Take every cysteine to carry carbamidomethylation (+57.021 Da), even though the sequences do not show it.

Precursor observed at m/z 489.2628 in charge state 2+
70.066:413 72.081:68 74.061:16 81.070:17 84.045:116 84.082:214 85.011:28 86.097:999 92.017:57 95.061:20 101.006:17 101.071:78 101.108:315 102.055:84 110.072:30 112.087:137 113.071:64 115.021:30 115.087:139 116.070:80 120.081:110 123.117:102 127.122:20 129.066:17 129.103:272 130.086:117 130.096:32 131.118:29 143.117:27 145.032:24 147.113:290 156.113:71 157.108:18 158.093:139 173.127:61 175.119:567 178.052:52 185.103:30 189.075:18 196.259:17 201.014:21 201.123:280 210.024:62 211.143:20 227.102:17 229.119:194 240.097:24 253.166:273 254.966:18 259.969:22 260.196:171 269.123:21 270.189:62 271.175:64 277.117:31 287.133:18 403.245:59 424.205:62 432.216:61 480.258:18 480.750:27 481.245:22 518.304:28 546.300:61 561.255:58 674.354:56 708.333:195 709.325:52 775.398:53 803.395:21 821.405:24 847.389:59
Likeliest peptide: LRFEQER [95%]
Molecular formula: C42H68N14O13; Calculated monoisotopic mass: 976.5090 Da; Explained intensity: 45%; Bonds covered: 5 of 6; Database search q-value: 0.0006; Precursor neutral mass: 976.511 Da; Stretches of unproven order: L1-R2
Assigned peaks: y(1) (175.119), y(3) (432.216), y(4) (561.255), y(5) (708.333), b(2) (270.189), b(4) (546.300), b(5) (674.354), b(6) (803.395), y(1)-H2O (157.108), y(1)-NH3 (158.093), y(2)-NH3 (287.133), y(6)-NH3 (847.389), y(6)-NH3 2+ (424.205), b(2)-NH3 (253.166), a(4) (518.304), a(6) (775.398), prec-H2O 2+ (480.258), prec-NH3 2+ (480.750), Imm-L/I (86.097), Imm-Q (101.071), Imm-E (102.055), Imm-R-NH3 (112.087), Imm-F (120.081)

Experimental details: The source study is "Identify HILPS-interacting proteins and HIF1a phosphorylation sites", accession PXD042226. The sample analysed here came from Homo sapiens. Sample conditions: material: in vitro kinase reaction (recombinant GST-HIF1a); treatment: kinase: PLK1 K82R (kinase-dead control). Cleavage enzyme: trypsin. Tandem mass spectra were obtained on Q Exactive by means of HCD fragmentation.